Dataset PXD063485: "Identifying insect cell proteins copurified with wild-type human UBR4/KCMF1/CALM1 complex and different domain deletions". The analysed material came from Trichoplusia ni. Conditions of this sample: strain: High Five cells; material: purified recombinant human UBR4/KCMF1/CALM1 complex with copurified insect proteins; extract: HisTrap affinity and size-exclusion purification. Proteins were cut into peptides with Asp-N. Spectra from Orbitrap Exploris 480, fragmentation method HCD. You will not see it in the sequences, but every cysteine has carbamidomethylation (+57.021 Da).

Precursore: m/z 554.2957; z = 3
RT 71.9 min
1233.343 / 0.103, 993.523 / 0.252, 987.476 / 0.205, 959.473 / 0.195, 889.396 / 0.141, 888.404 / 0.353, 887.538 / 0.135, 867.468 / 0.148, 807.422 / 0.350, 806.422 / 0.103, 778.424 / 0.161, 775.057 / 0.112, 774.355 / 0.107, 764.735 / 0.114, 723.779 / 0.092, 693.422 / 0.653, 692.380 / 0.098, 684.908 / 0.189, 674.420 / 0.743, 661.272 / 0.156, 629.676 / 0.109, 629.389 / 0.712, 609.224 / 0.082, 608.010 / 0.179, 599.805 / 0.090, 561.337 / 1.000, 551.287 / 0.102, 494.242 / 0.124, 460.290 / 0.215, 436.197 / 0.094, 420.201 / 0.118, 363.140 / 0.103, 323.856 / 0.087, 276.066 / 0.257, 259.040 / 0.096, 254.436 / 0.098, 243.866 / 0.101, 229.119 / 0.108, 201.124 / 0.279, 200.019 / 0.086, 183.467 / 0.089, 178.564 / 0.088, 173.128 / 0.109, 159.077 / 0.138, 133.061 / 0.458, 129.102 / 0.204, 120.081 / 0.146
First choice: DCQTRINVLTTRLA, 99%
PTMs: only the fixed ones
Molecular formula: C68H121N23O23S
Theoretical neutral mass: 1659.8726 Da
Bond coverage: 8 of 13
Neutral mass: 1659.865 Da
Annotation: y4+ at 460.290; y5+ at 561.337; y6+ at 674.420; y8+ at 887.538; y11++ at 629.389; y12++ at 693.422; b2+ at 276.066; b5+ at 661.272; b6+ at 774.355; b7+ at 888.404; b8+ at 987.476; b8++ at 494.242; y12-NH3++ at 684.908; b7-NH3++ at 436.197; a8+ at 959.473